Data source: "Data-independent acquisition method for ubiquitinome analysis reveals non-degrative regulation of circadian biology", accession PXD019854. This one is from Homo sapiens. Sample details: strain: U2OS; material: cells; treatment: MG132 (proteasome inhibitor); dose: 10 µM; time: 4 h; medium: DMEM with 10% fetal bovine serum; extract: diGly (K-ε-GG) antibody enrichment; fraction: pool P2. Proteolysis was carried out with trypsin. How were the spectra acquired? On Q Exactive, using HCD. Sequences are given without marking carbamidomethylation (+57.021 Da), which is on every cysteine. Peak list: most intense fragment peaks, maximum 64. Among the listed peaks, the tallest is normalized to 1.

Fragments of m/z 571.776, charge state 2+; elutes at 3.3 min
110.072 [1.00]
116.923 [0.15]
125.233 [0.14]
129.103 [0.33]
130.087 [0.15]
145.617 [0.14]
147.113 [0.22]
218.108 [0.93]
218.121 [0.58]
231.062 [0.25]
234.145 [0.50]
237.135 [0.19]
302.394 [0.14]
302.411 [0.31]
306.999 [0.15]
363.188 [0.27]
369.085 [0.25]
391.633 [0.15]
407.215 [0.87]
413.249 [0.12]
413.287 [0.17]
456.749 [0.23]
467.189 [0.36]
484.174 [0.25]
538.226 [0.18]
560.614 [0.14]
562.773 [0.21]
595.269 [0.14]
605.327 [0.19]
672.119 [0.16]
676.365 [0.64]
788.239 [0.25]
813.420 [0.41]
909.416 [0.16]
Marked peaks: 110.072 = H immonium, 407.215 = y6^2, 676.365 = y5, 234.145 = y2, 813.420 = y6, 467.189 = b4, 129.103 = y1-H2O, 363.188 = y3, 231.062 = b2, 456.749 = y7^2, 147.113 = y1, 562.773 = precursor-H2O^2, 237.135 = int(VH), 605.327 = y4, 538.226 = b5, 130.087 = y1-NH3
Likeliest peptide: DDVHAK[GG]ESK (99%)
PTMs: a diglycine remnant of ubiquitin on K6
Molecular formula: C46H75N15O19
Explained intensity: 58%
Source protein: DNA-dependent protein kinase catalytic subunit (PRKDC, P78527)
Residues: 1887-1895
Organism: Homo sapiens
Observed mass: 1141.537 Da